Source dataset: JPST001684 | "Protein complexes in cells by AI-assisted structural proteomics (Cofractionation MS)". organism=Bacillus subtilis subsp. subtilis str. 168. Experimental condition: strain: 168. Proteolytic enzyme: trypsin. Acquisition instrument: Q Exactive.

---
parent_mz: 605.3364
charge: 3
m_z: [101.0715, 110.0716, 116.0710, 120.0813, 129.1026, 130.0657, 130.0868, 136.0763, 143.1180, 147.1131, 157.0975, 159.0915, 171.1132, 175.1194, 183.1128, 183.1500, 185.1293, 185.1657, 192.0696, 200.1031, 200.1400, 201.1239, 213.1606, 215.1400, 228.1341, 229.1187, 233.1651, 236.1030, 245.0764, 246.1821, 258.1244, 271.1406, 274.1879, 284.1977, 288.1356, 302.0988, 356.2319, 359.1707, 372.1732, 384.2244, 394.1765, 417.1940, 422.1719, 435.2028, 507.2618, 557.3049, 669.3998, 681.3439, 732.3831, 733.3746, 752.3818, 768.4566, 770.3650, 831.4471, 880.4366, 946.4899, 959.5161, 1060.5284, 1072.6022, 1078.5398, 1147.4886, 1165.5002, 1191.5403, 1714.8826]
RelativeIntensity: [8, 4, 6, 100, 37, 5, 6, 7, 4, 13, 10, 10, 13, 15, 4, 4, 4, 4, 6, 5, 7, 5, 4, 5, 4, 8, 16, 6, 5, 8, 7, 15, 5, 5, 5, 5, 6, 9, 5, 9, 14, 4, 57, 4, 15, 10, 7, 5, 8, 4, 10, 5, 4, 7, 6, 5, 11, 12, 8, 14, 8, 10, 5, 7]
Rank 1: KVEIAQVNTVDIE(me)DVK [20%]; alternatively KVEIAQVNTVD(me)IEDVK [10%]; alternatively KVEIAQVNTVDIED(me)VK [10%]
The site of the modification is ambiguous.
Observed mass: 1812.987 Da
Peak identities (best match):
m/z 101.07: immonium Q
m/z 129.10: y1-H2O
m/z 130.09: y1-NH3
m/z 147.11: y1
m/z 246.18: y2
m/z 669.40: b6
m/z 732.38: y6
m/z 768.46: b7
m/z 831.45: y7